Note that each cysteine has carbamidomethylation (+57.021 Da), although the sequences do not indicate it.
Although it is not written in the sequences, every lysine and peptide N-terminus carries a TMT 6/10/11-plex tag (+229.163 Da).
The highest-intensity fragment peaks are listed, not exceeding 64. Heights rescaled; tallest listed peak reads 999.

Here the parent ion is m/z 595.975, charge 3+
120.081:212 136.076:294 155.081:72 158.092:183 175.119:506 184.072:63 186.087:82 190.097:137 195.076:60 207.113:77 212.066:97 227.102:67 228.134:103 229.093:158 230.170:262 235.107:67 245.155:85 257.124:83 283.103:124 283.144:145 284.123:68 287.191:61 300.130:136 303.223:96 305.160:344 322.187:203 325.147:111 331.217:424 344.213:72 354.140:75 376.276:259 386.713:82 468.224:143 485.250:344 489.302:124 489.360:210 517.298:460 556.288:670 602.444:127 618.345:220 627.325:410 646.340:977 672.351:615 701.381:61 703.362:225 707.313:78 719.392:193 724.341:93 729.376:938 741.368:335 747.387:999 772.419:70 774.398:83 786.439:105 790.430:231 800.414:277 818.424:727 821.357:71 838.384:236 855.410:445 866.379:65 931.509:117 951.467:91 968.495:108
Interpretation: TWETAINNAAYFR (firm)
Modifications: only the fixed ones | Explained intensity: 78% | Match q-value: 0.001 | Observed mass: 1784.903 Da | Residues the ladder does not order: none
Peak annotations: [(747.39, "b4"), (646.34, "b3"), (729.38, "b4-H2O"), (818.42, "b5"), (556.29, "y4"), (175.12, "y1"), (517.30, "b2"), (855.41, "y7"), (331.22, "b1"), (627.33, "y5"), (305.16, "y2-NH3"), (485.25, "y3"), (741.37, "y6"), (136.08, "imm(Y)"), (800.41, "b5-H2O"), (230.17, "tag ion"), (838.38, "y7-NH3"), (790.43, "a5"), (618.35, "a3"), (120.08, "imm(F)"), (322.19, "y2"), (719.39, "a4"), (158.09, "y1-NH3"), (229.09, "internal-NN"), (468.22, "y3-NH3"), (300.13, "internal-NNA"), (489.30, "a2"), (931.51, "b6"), (968.50, "y8"), (228.13, "internal-IN"), (303.22, "a1"), (724.34, "y6-NH3"), (951.47, "y8-NH3"), (257.12, "internal-NAA"), (186.09, "internal-NA"), (207.11, "internal-AY-CO"), (235.11, "internal-AY")]

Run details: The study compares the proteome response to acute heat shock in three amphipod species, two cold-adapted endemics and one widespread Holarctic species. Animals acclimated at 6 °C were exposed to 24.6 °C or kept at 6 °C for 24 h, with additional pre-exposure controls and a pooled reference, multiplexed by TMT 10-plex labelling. The sample: organism: Eulimnogammarus cyaneus; material: whole body; mixed conditions: heat shock (24.6 °C, 24 h), control 6 °C before and after exposition, pooled reference. Digestion protease: trypsin. Mass spectrometer: Q Exactive. Where isotope peaks gave a fragment's charge, it was converted to its singly charged m/z.